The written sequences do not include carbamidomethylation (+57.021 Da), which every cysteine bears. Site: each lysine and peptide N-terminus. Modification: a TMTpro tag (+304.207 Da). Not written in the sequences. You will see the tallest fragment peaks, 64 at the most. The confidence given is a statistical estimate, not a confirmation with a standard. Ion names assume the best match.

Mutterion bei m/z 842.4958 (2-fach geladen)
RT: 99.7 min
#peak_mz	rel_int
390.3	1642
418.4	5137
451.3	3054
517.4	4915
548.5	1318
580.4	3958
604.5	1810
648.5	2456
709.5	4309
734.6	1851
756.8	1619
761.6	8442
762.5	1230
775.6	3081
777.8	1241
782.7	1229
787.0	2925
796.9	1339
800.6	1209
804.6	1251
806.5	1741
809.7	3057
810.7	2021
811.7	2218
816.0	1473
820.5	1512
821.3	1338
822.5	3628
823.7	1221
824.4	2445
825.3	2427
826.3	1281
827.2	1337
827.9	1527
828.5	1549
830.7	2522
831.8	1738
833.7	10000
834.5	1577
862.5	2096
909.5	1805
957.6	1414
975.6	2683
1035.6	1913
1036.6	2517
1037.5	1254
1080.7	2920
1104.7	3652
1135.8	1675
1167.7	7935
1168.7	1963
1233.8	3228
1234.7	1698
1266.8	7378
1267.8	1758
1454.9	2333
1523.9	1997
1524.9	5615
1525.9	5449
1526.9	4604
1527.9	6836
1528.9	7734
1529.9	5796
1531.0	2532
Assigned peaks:
y1 451.3
y2 580.4
y3 709.5
y4 822.5
y5 909.5
y7 1080.7
y8 1167.7
y9 1266.8
b1 418.4
b2 517.4
b3 604.5
b5 775.6
b6 862.5
b7 975.6
b8 1104.7
b9 1233.8
y4-18 804.6
b7-18 957.6
a1 390.3
precursor-18(2+) 833.7
y4 isotope 823.7
y8 isotope 1168.7
b9 isotope 1234.7
y9 isotope 1267.8
Assignment: LVSGNSIEEK (0.99)
Mods: only the fixed ones; Theoretical neutral mass: 1682.9700 Da; Precursor mass error: +4.2 ppm; Matched intensity: 44%; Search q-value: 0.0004; Protein's organism: Homo sapiens; Precursor neutral mass: 1682.977 Da

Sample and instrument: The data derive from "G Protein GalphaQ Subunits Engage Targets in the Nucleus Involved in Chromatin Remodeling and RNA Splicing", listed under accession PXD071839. Organism: Homo sapiens. Sample conditions: strain: HEK293A; material: cells; extract: streptavidin pulldown of biotinylated proteins; multiplexed conditions: Galphaq(Q209L)-TurboID, Galphaq(wild type)-TurboID, TurboID-CaaX control. The enzyme used for digestion was trypsin. Instrument: Orbitrap Fusion; fragmentation: CID. Fragments were measured at unit resolution, so match them within 0.5 m/z.